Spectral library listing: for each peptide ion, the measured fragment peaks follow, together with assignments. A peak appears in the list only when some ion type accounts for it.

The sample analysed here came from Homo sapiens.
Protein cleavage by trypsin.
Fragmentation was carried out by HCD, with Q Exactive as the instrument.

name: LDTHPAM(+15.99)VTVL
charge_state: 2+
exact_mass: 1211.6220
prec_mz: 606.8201
MZ: [86.098,110.072,132.102,201.124,229.118,231.171,316.135,318.160,391.681,439.230,467.227,482.734,491.739,635.316,718.355,782.354,881.421,964.461]
h: [100,18,10,15,6,9,6,3,12,5,10,4,3,5,3,13,4,8]
ann: ["imm L/I","imm H","y1","a2","b2","y2","int PAM(+15.99)","b6 2+","b7 2+","a4","b4","b9-H2O 2+","b9 2+","b6","b7-CH4SO","b7","b8","b9-H2O"]
Est. probability: 0.99

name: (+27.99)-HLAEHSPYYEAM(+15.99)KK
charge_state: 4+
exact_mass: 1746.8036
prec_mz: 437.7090
MZ: [129.103,130.087,136.077,166.062,251.151,275.210,279.145,308.648,350.183,352.164,479.227,493.282]
h: [62,24,100,22,11,5,19,9,9,4,13,5]
ann: ["y1-H2O","y1-NH3","imm Y","b1","a2","y2","b2","b5 2+","b3","b6 2+","b4","y4"]
Est. probability: 0.85

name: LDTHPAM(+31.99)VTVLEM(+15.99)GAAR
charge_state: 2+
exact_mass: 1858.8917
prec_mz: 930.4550
MZ: [175.120,201.124,229.120,332.129,354.143,374.215,431.198,449.216,457.255,532.246,586.294,613.302,697.343,699.382,756.872,763.379,798.341,798.451,816.388,898.459,963.494,998.569,1161.603,1296.633,1329.690,1393.688]
h: [12,4,6,16,4,6,7,11,7,4,4,4,4,7,5,4,5,4,7,18,8,4,8,5,100,38]
ann: ["y1","a2","b2","int PAM(+31.99)","int DTH","y4","int PAM(+31.99)V","b8 2+","y5-CH4SO","int PAM(+31.99)VT","y6-CH4SO","y11 2+","y13 2+","y7-CH4SO","y14-H2O 2+","y7","b7","y8-CH4SO","y15 2+","p-CH4SO 2+","y9","y10-CH4SO","y11-CH4SO","y12","y13-CH4SO","y13"]
Est. probability: 0.90